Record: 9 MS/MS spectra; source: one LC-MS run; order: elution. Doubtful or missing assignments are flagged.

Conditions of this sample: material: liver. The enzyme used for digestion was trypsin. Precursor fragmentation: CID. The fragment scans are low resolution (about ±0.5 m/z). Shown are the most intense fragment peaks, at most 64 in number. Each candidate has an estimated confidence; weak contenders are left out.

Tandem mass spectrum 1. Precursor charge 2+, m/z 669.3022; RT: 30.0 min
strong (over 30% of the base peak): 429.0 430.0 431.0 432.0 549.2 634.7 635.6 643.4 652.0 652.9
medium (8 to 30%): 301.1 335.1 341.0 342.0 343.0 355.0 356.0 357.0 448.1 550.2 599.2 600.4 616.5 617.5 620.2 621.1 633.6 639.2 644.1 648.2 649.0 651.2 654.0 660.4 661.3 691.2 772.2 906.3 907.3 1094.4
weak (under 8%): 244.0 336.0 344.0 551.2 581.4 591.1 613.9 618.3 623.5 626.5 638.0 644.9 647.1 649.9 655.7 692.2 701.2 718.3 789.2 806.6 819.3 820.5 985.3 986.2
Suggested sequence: (cam)-GEGMSQAATIC(cam)R (65%)
Ions assigned: b2 (244.0), b3 (301.1), y2 (335.1), y3 (448.1), y4 (549.2), y4 isotope (550.2), y5 (620.2), y5 isotope (621.1), b6 (647.1), parent-H2O++ (660.4), y6 (691.2), y6 isotope (692.2), b7-NH3 (701.2), b7 (718.3), b8-NH3 (772.2), b8 (789.2), y7 (819.3), y7 isotope (820.5), y8 (906.3), y8 isotope (907.3), b10-H2O (985.3), b10-H2O isotope (986.2), y10 (1094.4)

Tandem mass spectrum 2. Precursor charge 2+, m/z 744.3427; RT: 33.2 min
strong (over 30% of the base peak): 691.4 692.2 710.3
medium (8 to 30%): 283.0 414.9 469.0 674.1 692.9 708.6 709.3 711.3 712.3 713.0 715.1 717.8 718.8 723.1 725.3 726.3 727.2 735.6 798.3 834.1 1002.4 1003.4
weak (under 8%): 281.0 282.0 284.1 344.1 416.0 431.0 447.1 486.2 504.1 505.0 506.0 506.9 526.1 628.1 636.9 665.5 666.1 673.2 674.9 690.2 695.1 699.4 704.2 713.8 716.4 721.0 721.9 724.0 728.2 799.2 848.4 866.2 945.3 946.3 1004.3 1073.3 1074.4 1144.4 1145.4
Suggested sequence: (cam)-TGQAAGFSYTDANK (85%)
Formula: C63H94N18O24; Precursor error: +1.4 ppm; Intensity explained: 22%; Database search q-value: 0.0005; Residues the ladder does not order: T1-Q3, S8-T10, D11-K14
Ions assigned: b3 (344.1), b4 (414.9), y4 (447.1), b5-NH3 (469.0), b5 (486.2), b6-NH3 (526.1), b7-NH3 (673.2), b7 (690.2), parent-H2O++ (735.6), y7 (798.3), y7 isotope (799.2), y8 (945.3), y8 isotope (946.3), y9 (1002.4), y9 isotope (1003.4), y10 (1073.3), y11 (1144.4)

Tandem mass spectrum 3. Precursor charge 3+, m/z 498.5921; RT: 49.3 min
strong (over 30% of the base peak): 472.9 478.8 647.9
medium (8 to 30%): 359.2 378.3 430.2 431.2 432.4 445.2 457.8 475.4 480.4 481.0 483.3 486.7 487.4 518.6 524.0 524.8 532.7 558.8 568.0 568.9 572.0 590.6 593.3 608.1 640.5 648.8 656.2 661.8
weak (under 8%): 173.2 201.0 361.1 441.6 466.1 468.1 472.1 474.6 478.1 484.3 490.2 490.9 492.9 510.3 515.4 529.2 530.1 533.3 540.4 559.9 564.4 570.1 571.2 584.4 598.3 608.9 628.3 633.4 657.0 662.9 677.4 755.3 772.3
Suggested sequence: GNWGH(cam)LDQVAALR (45%) or (cam)-GNWGHLDQVAALR (25%)
Positional isomers that this scan does not fully resolve.
Ions assigned (top candidate): y3 (359.2), y4 (430.2), y4 isotope (431.2), b8++ (483.3), b9-H2O++ (524.0), y5 (529.2), b9++ (532.7), y9++ (540.4), y11++ (661.8), y7 (772.3)

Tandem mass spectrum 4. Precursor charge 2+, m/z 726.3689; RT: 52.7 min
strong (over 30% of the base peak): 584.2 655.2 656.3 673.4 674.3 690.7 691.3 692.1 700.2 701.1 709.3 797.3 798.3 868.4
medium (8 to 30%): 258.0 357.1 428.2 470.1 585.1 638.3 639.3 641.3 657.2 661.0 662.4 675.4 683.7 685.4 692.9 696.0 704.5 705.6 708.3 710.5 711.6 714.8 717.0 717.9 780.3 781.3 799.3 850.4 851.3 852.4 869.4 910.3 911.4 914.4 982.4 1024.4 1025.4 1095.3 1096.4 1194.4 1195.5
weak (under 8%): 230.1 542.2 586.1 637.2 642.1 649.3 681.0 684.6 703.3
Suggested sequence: (cam)-SLVANLAAANC(cam)YK (70%)
Ions assigned: a2 (230.1), b2 (258.0), b3 (357.1), b4 (428.2), y3 (470.1), b5 (542.2), y4 (584.2), y4 isotope (585.1), b6-NH3 or y5-NH3 (638.3), y5 (655.2), b7-H2O (708.3), b8-NH3 (780.3), b8-NH3 isotope (781.3), y7 (797.3), y7 isotope (798.3), b9-H2O (850.4), b9-NH3 (851.3), b9 (868.4), b9 isotope (869.4), y8 (910.3), y8 isotope (911.4), b10 (982.4), y9 (1024.4), y9 isotope (1025.4), y10 (1095.3), y10 isotope (1096.4), y11 (1194.4), y11 isotope (1195.5)

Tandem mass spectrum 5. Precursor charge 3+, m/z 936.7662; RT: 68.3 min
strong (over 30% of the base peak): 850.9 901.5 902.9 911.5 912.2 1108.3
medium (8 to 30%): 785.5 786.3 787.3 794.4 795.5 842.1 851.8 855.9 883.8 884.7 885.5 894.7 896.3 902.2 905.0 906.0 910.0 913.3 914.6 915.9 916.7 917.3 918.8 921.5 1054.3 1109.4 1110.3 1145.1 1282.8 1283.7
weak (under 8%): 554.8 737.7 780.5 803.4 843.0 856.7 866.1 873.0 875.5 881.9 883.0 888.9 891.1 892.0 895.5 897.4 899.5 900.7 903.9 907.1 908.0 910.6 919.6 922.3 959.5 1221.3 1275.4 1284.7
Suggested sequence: (cam)-FPTLEHC(cam)TTGGESLLPEEYEQWK (15%) or FPTLEHC(cam)TTGGE(cam)SLLPEEYEQWK (10%) or FPTLEH(cam)C(cam)TTGGESLLPEEYEQWK (10%)
Positional isomers that this scan does not fully resolve.
Ions assigned (top candidate): y8++ (554.8), b13++ (737.7), b14-H2O++ (785.5), b14++ (794.4), b15-H2O++ (842.1), b15++ (850.9), y15++ (883.8), b16++ (899.5), y8 (1108.3), y8 isotope (1109.4)

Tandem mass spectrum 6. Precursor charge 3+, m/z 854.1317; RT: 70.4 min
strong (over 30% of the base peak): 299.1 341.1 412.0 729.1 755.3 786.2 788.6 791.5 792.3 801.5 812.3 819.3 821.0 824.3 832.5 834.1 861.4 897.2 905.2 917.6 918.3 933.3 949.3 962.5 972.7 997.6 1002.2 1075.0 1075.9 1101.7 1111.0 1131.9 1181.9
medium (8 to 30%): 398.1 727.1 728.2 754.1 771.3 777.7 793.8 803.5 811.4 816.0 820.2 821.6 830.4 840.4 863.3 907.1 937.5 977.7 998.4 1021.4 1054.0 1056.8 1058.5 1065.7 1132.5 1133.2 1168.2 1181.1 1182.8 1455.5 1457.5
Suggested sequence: (cam)-AAVLWELHKPFTIEDIEVAPPK (70%)
Ions assigned: b3 (299.1), y3 (341.1), y14++ (792.3), b7 (840.4), y15++ (861.4), y16++ (917.6), b8 (977.7), y9 (997.6), y18++ or b18++ (1075.0), y19++ (1131.9), y20++ (1181.1)

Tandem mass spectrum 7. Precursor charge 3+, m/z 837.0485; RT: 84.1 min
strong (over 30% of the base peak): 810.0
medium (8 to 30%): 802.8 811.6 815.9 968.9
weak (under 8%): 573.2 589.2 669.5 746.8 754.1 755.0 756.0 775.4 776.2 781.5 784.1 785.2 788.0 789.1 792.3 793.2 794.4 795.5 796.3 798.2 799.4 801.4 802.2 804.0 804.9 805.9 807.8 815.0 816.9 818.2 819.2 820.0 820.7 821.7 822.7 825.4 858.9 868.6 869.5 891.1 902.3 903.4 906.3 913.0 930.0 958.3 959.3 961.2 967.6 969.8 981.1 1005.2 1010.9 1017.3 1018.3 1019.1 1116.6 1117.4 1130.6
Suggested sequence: NYPVVSIEDPFDQDDWGAWQK (85%)
Formula: C115H157N27O37; Precursor error: +0.1 ppm; Intensity explained: 31%; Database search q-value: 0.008; Residues the ladder does not order: N1-V5, S6-D14, W16-K21
Ions assigned: y6 (775.4), b14++ (810.0), y16++ (968.9)

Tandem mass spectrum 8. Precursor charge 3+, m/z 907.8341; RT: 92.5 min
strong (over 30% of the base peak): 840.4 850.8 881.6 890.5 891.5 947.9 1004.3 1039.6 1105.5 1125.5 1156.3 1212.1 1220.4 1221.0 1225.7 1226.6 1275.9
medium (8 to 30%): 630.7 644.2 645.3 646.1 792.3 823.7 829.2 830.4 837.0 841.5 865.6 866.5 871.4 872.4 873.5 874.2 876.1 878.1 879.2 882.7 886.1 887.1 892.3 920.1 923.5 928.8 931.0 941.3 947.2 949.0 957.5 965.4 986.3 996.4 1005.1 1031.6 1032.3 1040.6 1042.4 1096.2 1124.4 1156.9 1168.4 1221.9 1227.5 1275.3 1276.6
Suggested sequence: TAVDSGIALLTNFQVTK(cam)LFAEAVQK (65%)
Ions assigned: y6 (645.3), y7 (792.3), y14++ (840.4), y23+++ (850.8), b10-H2O (923.5), y16++ (947.9), y17++ (1004.3), y19++ (1096.2), y21++ (1168.4), y22++ (1225.7), y23++ (1275.3)

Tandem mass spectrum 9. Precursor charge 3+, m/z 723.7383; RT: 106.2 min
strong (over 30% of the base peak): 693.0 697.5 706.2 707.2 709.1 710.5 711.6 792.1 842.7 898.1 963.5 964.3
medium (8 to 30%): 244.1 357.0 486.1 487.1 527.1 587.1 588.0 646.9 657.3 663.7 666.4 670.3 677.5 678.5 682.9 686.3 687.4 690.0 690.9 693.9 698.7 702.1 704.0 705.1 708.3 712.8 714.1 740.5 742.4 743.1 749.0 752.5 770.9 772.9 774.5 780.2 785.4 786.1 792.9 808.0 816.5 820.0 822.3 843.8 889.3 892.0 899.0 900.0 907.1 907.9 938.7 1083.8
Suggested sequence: LDAAGVASLLTTAEAVVTEIPK (90%)
Formula: C96H165N23O33; Precursor error: -0.4 ppm; Intensity explained: 32%; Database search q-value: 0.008; Residues the ladder does not order: L1-V6, A7-S8, L9-A15, P21-K22
Ions assigned: y2 (244.1), y3 (357.0), y4 (486.1), b6 (527.1), y5 (587.1), b14++ or a8 (657.3), y6 or y13++ (686.3), b15++ (693.0), b16++ (742.4), y14++ (743.1), y7 (785.4), b17++ (792.1), y16++ (822.3), b18++ (842.7), b19-H2O++ (898.1), b19++ (907.1), b20++ (963.5)